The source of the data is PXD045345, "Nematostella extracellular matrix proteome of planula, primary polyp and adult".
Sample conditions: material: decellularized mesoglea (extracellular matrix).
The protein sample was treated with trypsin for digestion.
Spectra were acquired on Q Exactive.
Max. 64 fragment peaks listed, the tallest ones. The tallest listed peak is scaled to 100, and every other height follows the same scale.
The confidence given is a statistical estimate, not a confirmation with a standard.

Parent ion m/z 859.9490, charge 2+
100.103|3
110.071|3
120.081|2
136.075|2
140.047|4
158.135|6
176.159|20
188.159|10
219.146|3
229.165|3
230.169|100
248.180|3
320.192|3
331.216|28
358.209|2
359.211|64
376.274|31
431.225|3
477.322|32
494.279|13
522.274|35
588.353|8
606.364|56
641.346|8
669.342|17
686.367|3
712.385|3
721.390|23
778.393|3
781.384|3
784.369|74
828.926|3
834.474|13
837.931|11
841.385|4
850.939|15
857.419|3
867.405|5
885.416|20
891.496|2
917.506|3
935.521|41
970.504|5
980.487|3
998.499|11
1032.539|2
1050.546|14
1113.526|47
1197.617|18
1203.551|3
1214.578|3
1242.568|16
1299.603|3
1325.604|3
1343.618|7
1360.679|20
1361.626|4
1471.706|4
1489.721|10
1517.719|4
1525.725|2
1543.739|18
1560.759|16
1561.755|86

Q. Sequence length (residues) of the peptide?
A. It contains 10 residues.

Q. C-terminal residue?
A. K, that is, lysine.

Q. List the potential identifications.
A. [TMT6plex]-EYFDTLDETK[TMT6plex]
Confidence in the match: 0.99

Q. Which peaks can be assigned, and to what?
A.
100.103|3 n/a
110.071|3 n/a
120.081|2 immonium F
136.075|2 immonium Y
140.047|4 n/a
158.135|6 n/a
176.159|20 n/a
188.159|10 n/a
219.146|3 n/a
229.165|3 n/a
230.169|100 tag ion
248.180|3 n/a
320.192|3 n/a
331.216|28 a1
358.209|2 n/a
359.211|64 b1
376.274|31 y1
431.225|3 n/a
477.322|32 y2
494.279|13 a2
522.274|35 b2
588.353|8 y3-18
606.364|56 y3
641.346|8 a3
669.342|17 b3
686.367|3 n/a
712.385|3 n/a
721.390|23 y4
778.393|3 n/a
781.384|3 n/a
784.369|74 b4
828.926|3 n/a
834.474|13 y5
837.931|11 n/a
841.385|4 n/a
850.939|15 precursor-18^2+
857.419|3 a5
867.405|5 b5-18
885.416|20 b5
891.496|2 n/a
917.506|3 y6-18
935.521|41 y6
970.504|5 a6
980.487|3 b6-18
998.499|11 b6
1032.539|2 y7-18
1050.546|14 y7
1113.526|47 b7
1197.617|18 y8
1203.551|3 n/a
1214.578|3 a8
1242.568|16 b8
1299.603|3 n/a
1325.604|3 b9-18
1343.618|7 b9
1360.679|20 y9
1361.626|4 n/a
1471.706|4 n/a
1489.721|10 n/a
1517.719|4 n/a
1525.725|2 n/a
1543.739|18 n/a
1560.759|16 n/a
1561.755|86 n/a

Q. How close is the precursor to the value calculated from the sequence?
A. The expected m/z is 859.9481, making the error +1.1 ppm.

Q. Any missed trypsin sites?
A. Zero.

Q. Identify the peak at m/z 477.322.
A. Peak m/z 477.322 -> y2: the last 2 residues (TK), charge 1+.

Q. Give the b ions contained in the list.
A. b1, b2, b3, b4, b5, b6, b7, b8 and b9.